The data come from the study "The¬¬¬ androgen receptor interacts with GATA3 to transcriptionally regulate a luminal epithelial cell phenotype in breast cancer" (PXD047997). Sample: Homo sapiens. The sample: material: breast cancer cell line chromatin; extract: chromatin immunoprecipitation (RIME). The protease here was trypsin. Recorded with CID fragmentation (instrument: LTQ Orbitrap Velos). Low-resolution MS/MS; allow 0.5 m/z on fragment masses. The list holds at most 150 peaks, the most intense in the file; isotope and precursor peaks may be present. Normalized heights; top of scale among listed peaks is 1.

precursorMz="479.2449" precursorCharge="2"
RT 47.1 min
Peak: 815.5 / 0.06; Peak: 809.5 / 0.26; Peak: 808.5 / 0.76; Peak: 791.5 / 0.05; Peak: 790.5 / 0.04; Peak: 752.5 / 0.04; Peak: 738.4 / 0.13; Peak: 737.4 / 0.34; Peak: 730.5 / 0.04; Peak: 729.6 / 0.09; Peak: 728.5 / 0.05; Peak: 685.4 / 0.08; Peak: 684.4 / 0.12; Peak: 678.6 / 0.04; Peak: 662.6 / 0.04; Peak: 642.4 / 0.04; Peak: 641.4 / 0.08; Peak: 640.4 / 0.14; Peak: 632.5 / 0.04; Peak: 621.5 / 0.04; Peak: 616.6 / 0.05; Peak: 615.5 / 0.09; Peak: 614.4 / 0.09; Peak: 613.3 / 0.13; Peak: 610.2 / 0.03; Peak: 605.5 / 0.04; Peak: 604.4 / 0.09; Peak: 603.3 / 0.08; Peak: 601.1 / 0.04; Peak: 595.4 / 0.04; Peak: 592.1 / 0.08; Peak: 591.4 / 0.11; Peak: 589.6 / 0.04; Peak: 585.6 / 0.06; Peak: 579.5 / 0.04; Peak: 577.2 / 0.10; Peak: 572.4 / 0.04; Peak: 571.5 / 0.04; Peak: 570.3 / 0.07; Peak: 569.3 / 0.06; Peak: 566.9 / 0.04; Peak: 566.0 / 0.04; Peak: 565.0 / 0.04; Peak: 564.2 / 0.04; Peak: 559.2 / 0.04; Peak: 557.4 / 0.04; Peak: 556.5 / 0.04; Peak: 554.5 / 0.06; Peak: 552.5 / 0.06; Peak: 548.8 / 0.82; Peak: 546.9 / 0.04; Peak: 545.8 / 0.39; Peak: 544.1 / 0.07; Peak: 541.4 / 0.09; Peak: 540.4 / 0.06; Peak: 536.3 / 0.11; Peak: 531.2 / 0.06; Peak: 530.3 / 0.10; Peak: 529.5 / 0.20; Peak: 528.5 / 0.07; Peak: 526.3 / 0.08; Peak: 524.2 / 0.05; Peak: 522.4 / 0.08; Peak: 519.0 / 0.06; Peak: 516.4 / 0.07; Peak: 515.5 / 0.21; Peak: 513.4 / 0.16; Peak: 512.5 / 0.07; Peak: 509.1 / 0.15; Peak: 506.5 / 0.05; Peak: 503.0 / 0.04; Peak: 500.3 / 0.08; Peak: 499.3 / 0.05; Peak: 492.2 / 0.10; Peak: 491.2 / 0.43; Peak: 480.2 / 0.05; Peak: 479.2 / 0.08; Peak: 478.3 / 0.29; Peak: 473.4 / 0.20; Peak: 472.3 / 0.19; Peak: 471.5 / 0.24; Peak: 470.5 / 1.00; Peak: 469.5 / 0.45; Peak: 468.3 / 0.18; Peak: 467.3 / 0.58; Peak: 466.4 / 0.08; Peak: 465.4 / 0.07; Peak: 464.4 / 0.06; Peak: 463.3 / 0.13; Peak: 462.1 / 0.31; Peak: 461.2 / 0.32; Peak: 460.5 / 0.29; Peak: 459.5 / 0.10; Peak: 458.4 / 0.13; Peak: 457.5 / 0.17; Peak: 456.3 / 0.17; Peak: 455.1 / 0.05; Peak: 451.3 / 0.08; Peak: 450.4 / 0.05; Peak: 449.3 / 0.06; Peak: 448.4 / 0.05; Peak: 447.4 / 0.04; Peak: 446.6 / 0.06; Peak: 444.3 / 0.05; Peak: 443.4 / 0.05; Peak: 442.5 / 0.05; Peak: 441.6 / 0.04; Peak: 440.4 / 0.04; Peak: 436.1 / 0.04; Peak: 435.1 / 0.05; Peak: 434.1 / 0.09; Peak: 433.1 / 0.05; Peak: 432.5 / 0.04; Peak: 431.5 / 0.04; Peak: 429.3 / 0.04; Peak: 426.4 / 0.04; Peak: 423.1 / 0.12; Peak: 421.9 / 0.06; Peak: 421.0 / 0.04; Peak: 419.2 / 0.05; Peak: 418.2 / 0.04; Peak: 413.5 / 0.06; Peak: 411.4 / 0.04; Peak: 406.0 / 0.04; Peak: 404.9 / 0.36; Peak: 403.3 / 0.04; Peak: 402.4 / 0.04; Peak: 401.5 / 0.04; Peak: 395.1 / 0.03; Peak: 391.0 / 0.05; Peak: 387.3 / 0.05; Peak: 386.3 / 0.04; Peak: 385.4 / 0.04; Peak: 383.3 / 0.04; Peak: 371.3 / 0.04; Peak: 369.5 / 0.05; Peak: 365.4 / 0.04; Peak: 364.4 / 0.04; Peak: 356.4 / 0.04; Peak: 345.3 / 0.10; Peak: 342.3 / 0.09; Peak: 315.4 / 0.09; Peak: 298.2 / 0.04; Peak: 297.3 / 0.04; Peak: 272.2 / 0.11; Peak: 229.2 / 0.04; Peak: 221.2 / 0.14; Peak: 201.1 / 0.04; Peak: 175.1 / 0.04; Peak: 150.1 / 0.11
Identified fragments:
- parent-H2O^2+, 470.5
- b(10), 808.5
- b(6), 467.3
- y(5), 491.2
- b(9), 737.4
- b(10) 13C, 809.5
- b(6) 13C, 468.3
- y(2), 221.2
- b(9) 13C, 738.4
- y(1), 150.1
- y(5) 13C, 492.2
- y(4), 434.1
- y(6), 604.4
- y(9), 815.5
- b(7), 524.2
- y(6) 13C, 605.5
- b(4), 297.3
Candidates: {"AAGPGLGNVAM": "99%"}
Mods: none
Precursor error: +0.3 ppm
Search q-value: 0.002
Cleavage: one end was not made by the enzyme